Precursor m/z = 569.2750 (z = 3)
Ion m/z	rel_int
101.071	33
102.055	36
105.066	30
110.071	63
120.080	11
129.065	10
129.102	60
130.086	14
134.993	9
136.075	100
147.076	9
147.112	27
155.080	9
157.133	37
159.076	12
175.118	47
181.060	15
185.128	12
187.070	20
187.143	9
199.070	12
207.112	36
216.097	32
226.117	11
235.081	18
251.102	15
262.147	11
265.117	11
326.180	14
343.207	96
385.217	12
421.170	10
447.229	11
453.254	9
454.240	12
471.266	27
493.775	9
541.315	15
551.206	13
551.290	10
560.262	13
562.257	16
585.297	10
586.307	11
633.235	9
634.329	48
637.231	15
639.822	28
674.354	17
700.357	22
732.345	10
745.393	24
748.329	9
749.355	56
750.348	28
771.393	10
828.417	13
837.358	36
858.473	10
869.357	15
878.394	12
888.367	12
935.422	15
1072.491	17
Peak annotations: immonium Q at 101.071, immonium E at 102.055, immonium Y at 136.075, a(2)+ at 157.133, y(1)+ at 175.118, b(2)+ at 185.128, ASG internal at 216.097, y(3)-NH3+ at 326.180, y(3)+ at 343.207, y(4)-H2O+ at 453.254, y(4)-NH3+ at 454.240, y(4)+ at 471.266, y(5)+ at 634.329, b(8)+ at 700.357, y(6)+ at 749.355, b(9)+ at 771.393, b(10)+ at 828.417, y(7)+ at 878.394, y(8)+ at 935.422, b(12)+ at 1072.491
Candidate sequences: {"ALDKASGGAGEDYQPAR": "99%"}
Modified residues: none
Chemical formula: C71H112N22O27
Monoisotopic mass: 1704.8067 Da
Precursor mass error: -2.1 ppm
Share of listed intensity explained: 46%
Bond coverage: 9 of 16
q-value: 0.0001
Protein: Probable transcriptional regulatory protein VC_A0006 (VC_A0006, Q9KNF8)

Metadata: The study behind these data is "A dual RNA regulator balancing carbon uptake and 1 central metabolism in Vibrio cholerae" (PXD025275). The specimen is from Vibrio cholerae O1 biovar El Tor str. N16961. Sample details: material: cell lysate immunoprecipitate; genotype: wild type with SPA-tagged vcdP over-expression plasmid; treatment: anti-FLAG pull-down; medium: LB; time: mid-log phase. Cleaved with trypsin. Setup: Q Exactive Plus, HCD.